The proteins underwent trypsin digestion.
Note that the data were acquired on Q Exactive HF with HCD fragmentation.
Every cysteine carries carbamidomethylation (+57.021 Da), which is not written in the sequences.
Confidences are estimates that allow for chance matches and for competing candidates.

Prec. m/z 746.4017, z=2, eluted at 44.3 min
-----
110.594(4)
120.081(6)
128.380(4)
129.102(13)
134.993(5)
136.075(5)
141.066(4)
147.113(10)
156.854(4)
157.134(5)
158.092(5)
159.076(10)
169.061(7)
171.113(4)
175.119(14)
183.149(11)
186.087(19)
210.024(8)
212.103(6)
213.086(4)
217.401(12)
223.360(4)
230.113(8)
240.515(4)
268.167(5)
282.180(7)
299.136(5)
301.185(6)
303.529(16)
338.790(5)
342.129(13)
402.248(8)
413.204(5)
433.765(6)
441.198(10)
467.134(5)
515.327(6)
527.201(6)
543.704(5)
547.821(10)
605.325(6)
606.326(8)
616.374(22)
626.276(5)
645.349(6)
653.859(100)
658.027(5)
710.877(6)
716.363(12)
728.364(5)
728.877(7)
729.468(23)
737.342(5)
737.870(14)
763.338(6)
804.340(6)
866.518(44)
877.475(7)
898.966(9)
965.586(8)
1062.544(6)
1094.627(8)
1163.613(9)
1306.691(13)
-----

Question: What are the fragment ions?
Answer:
mz,ion
175.12,y1
402.25,y4
515.33,y5
616.37,y6
729.47,y7
866.52,y8
433.77,y8 2+
965.59,y9
1094.63,y10
547.82,y10 2+
605.33,y11 2+
1306.69,y12
653.86,y12 2+
710.88,y13 2+
186.09,b2
527.20,b5
626.28,b6
763.34,b7
645.35,y12-NH3 2+
169.06,b2-NH3
158.09,a2
171.11,int IG
212.10,int NP
213.09,int PD
342.13,int PDE
441.20,int PDEV

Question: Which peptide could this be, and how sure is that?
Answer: ANPDEVHLTIGAVR, 99%

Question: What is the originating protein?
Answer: Assimilatory sulfite reductase (NADPH) flavoprotein subunit (KB449_13265, A0ABT6TJ10, Cohnella hashimotonis), residues 411 to 424.

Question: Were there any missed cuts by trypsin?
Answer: None present.

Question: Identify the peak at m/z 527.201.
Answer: m/z 527.201 represents b5, namely the first 5 residues (ANPDE), charge 1+.